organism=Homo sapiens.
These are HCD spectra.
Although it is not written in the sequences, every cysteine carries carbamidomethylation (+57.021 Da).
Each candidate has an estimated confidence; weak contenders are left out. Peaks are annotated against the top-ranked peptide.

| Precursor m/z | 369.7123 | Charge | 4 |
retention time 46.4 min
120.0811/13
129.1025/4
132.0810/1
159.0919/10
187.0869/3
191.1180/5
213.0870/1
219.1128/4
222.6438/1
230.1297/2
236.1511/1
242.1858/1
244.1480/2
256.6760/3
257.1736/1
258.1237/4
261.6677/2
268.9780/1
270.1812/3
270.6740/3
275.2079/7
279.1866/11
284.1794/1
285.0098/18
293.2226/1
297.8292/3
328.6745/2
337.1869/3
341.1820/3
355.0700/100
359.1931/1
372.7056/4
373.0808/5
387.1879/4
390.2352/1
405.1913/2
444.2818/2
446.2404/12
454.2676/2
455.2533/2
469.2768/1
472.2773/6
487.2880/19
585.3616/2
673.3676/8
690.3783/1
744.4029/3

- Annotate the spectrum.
  * 275.21 = y2
* 390.24 = y3
* 487.29 = y4
* 244.15 = y4(2+)
* 673.37 = y5
* 337.19 = y5(2+)
* 744.40 = y6
* 372.71 = y6(2+)
* 446.24 = y7(2+)
* 297.83 = y7(3+)
* 242.19 = b2
* 472.28 = b4
* 585.36 = b5
* 129.10 = y1-H2O
* 469.28 = y4-H2O
* 328.67 = y5-NH3(2+)
* 454.27 = b4-H2O
* 455.25 = b4-NH3
* 284.18 = b5-H2O(2+)
* 444.28 = a4
* 341.18 = internal PDK
* 359.19 = internal KET
* 405.19 = internal FAW
* 120.08 = F immonium
* 159.09 = W immonium

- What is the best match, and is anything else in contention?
  LKETLFAWPDKK (very high, 99%)

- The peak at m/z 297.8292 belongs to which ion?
  Ion y7(3+) is the peak at m/z 297.8292: the last 7 residues (FAWPDKK), charge 3+.

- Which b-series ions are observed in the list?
  b2, b4 and b5.

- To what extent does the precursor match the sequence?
  With a calculated m/z of 369.7119, the error comes to +1.1 ppm.

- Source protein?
  Cysteine dioxygenase type 1 (CDO1, Q16878), residues 102 to 113.